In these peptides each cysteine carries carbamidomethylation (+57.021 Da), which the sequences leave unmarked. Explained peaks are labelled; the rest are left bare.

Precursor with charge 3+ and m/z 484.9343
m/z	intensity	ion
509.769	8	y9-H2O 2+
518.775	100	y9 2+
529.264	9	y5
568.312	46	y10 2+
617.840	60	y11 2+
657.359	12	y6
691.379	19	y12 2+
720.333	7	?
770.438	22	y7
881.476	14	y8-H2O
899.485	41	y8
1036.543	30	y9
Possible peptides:
1) AFVVHELKD[Dehydrated]DLGK (confidence 45%)
2) AFVVHELKDD[Dehydrated]LGK (confidence 45%)
The fragments leave the site open.
Precursor neutral mass: 1451.781 Da

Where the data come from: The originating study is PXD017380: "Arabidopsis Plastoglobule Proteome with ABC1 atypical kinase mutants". The sample originates from Arabidopsis thaliana. Sample details: strain: Col-0; time: 2.5 weeks growth; medium: soil, 16 hour photoperiod. Enzyme used for proteolysis: trypsin. Spectra from Q Exactive.